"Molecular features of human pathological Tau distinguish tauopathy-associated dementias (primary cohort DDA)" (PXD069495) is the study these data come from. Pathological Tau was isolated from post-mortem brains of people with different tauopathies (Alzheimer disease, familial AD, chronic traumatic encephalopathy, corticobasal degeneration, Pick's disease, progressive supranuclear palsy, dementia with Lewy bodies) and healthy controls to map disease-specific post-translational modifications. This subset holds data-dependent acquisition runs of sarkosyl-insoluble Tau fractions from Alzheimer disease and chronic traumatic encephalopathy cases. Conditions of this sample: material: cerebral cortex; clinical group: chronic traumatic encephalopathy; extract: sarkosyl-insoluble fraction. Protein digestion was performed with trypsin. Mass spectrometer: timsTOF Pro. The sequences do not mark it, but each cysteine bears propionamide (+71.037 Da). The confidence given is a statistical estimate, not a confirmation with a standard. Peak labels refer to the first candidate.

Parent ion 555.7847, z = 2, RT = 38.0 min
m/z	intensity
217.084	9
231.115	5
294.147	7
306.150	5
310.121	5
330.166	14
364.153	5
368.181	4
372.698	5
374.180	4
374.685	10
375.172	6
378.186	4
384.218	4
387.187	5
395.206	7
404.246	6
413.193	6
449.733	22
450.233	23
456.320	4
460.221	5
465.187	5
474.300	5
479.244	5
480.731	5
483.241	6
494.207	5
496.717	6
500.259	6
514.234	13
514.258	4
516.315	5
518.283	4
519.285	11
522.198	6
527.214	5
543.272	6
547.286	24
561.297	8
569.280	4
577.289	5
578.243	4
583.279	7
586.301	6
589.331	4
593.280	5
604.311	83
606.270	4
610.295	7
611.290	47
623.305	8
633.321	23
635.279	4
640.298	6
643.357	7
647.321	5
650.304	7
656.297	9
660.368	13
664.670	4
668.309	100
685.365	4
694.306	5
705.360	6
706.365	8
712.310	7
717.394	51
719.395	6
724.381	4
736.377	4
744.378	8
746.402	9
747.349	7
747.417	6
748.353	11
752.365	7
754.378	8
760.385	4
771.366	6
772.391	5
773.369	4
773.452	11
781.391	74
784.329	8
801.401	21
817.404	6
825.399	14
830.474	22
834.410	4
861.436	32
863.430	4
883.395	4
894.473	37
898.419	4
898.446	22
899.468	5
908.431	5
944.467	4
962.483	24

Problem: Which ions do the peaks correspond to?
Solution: 217.084 [b2], 294.147 [y2], 306.150 [y5^2], 330.166 [b3], 450.233 [y4-CH4SO], 514.234 [y4], 547.286 [y5-CH4SO], 604.311 [y6-CH4SO], 611.290 [y5], 668.309 [y6], 717.394 [y7-CH4SO], 760.385 [b7], 781.391 [y7], 817.404 [b8], 830.474 [y8-CH4SO], 894.473 [y8]

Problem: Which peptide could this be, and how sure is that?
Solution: SELLGPYGM(ox)K [almost certain, 99%]

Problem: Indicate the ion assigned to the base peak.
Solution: m/z 668.309 is due to y6, that is, the last 6 residues (GPYGMK), charge 1+.

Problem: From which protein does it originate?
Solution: Nck-associated protein 1 (NCKAP1, Q9Y2A7), residues 840 to 849.